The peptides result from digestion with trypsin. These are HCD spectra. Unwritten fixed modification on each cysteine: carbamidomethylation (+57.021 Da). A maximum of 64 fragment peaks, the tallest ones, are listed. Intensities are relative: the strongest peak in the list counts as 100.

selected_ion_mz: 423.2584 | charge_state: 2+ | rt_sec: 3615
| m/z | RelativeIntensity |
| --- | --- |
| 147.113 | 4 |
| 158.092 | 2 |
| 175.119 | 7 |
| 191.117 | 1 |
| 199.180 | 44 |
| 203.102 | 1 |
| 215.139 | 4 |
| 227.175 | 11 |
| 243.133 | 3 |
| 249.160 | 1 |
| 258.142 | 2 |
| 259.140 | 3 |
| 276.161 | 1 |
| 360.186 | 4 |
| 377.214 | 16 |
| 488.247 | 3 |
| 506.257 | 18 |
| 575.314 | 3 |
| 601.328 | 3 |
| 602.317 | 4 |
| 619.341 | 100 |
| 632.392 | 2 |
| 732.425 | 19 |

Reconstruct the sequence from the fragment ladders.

Given a precursor m/z of 423.2584 and a charge of 2+, the neutral mass equals 844.502 Da.

y ladder, starting at 19.018 for water plus a proton, read from the C-terminus:
y1 175.119: +156.101 = R
y3 377.214: +202.095 = a gap (could be A + M, or T + T, in either order)
y4 506.257: +129.043 = E
y5 619.341: +113.084 = L/I
y6 732.425: +113.084 = L/I
From the last y ion to the intact peptide (MH+): 113.08 = L/I

From these steps alone: LLLE(202.095 Da)R. Read L as L or I.

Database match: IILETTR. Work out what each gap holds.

The gap of 202.095 is TT, calculated 202.095.
Whole peptide: calculated 844.502 Da, measured 844.502.

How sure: 99%
Labelled peaks:
ion	m/z
y1	175.119
y3	377.214
y4	506.257
y5	619.341
y6	732.425
b2	227.175
y1-NH3	158.092
y2-NH3	259.140
y3-NH3	360.186
y4-H2O	488.247
y5-H2O	601.328
y5-NH3	602.317
a2	199.180
int(TT)	203.102
int(LE-CO)	215.139
int(LE)	243.133